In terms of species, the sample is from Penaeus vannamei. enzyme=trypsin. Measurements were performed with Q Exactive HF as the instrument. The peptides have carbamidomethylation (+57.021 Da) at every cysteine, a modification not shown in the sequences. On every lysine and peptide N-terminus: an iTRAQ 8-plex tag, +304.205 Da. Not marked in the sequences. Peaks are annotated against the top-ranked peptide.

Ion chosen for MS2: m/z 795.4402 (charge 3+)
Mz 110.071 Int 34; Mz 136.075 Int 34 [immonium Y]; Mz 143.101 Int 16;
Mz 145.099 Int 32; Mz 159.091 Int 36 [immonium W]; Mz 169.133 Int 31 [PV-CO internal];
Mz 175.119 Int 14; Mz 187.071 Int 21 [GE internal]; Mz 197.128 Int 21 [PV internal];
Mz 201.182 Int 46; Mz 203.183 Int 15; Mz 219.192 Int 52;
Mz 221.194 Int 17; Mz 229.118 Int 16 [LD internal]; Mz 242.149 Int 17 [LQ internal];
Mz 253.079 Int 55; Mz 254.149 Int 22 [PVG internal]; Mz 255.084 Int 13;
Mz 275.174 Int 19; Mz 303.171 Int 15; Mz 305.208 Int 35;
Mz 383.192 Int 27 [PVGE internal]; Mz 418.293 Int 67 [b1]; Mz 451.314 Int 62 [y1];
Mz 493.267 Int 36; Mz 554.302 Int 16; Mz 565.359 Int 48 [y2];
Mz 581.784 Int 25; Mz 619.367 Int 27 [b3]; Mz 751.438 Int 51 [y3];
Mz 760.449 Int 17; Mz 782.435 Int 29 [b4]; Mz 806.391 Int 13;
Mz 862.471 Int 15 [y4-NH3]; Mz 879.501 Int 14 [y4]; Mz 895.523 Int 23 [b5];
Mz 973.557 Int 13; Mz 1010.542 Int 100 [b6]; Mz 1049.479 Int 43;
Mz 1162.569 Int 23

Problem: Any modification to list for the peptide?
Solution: No, nothing to report.

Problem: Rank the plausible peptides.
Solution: LSNYLDPVGELQWNK
Estimated confidence: 99%

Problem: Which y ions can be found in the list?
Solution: y1, y2, y3 and y4.

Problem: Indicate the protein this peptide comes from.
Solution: Hemocyanin (A0A1Y0DT76), residues 250 to 264; it is shared, with other genes numbering 4.